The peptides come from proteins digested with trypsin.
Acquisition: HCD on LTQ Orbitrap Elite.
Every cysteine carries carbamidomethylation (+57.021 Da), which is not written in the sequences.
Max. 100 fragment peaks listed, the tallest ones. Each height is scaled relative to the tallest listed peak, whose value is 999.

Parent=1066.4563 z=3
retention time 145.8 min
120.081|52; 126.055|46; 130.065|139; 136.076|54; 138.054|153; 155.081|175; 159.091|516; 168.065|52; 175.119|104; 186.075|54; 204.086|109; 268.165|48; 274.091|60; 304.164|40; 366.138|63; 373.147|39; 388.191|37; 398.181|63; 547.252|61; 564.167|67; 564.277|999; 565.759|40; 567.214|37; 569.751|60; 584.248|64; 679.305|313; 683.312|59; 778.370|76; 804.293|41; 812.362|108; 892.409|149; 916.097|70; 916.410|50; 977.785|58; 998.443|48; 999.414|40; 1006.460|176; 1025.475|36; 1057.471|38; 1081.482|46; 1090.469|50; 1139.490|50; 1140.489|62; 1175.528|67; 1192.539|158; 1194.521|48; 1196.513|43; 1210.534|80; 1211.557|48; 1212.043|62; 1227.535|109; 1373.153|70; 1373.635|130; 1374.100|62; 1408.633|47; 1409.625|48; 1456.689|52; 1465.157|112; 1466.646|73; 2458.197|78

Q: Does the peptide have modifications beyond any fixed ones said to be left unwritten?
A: None to report.

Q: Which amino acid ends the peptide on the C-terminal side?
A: Arginine, symbol R.

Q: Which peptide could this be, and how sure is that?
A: NPWGEVEWTGAWSDSSSEWNNVDPYER - 99%

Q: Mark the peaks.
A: 175.119: y1 +R; 304.164: y2 +E; 564.277: y4 +PY; 679.305: y5 +D; 778.370: y6 +V; 892.409: y7 +N; 1006.460: y8 +N; 1192.539: y9 +W; 1408.633: y11 +SE; 398.181: b3 +NPW; 584.248: b5 +GE; 683.312: b6 +V; 812.362: b7 +E; 998.443: b8 +W; 1227.535: b11 +TGA; 547.252: y4-NH3; 1175.528: y9-NH3; 567.214: b5-NH3; 1081.482: b9-H2O; 1139.490: b10-NH3; 1210.534: b11-NH3; 136.076: imm. Y; 159.091: imm. W; 1140.489: b10-NH3 iso1; 1409.625: y11 iso1